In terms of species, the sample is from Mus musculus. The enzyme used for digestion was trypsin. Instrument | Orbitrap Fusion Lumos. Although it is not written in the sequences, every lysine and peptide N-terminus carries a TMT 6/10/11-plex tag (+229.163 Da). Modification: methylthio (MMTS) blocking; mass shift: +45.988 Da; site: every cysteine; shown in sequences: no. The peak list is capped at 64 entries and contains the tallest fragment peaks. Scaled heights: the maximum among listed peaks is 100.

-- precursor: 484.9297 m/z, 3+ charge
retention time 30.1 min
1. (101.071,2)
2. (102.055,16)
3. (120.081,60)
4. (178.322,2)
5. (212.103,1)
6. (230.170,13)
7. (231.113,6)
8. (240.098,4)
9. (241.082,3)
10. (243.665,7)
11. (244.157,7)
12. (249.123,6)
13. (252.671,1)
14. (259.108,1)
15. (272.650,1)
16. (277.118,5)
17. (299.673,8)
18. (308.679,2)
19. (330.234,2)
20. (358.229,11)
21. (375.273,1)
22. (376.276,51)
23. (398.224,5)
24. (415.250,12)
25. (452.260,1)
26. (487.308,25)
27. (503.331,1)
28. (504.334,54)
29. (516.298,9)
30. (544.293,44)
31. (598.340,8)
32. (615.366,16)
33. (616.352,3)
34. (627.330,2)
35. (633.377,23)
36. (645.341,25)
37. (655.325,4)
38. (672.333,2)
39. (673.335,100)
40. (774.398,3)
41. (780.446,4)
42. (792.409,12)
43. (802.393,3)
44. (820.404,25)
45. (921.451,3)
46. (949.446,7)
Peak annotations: y1 +K (376.276); y2 +Q (504.334); y2²⁺ (252.671); y3 +E (633.377); y4 +F (780.446); b1 +Q (358.229); b2 +G (415.250); b3 +E (544.293); b4 +E (673.335); b5 +F (820.404); b6 +E (949.446); y2-NH3 (487.308); y2-NH3²⁺ (244.157); y3-H2O (615.366); y3-NH3 (616.352); y3-NH3²⁺ (308.679); b2-NH3 (398.224); b4-H2O (655.325); b5-H2O (802.393); a1 (330.234); a3 (516.298); a4 (645.341); a5 (792.409); a6 (921.451); int. EF-CO (249.123); int. EF-H2O (259.108); int. EF (277.118); immonium Q (101.071); immonium E (102.055); immonium F (120.081); tag ion (230.170)
Plausible peptides:
1. QGEEFEQK (99%)
Calculated monoisotopic mass: 1451.7662 Da | Mass error: +0.7 ppm | Share of listed intensity explained: 92% | Backbone bonds with an ion: 7 of 7 | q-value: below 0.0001 | Observed mass: 1451.767 Da